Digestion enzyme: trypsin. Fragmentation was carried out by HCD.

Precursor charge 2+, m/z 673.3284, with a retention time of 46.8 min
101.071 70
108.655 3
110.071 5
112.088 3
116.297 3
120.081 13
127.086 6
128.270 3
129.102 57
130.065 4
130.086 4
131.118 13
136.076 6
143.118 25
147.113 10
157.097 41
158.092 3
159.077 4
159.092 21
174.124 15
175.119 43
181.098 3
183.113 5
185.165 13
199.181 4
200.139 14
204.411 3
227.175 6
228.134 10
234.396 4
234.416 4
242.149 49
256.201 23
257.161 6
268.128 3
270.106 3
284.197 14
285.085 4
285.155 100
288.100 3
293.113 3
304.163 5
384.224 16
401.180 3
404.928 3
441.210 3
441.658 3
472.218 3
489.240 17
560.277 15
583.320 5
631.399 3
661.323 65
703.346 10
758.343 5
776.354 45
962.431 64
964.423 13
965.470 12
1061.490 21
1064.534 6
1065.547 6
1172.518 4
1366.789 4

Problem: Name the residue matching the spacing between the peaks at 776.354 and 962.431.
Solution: Delta = 186.077; match: tryptophan (W) (residue mass 186.079).

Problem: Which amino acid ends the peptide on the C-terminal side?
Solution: R, arginine.

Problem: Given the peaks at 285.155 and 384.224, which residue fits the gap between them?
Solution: They sit 99.069 apart, and that matches valine (V) (residue mass 99.068).

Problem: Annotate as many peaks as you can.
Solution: b2 285.155, immonium Q 101.071, y6 661.323, y8 962.431, a1 129.102, y7 776.354, y1 175.119, b1 157.097, y9 1061.490, immonium W 159.092, y4 489.240, b3 384.224, y5 560.277, internal-QV-CO 200.139, internal-QV 228.134, a2 257.161, y7-H2O 758.343, y2 304.163, y1-NH3 158.092, b2-NH3 268.128, y4-NH3 472.218, internal-VWD 401.180, immonium R-NH3 112.088

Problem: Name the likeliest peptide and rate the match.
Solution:
  (+43.01)-LQVWDTAGQER (very high)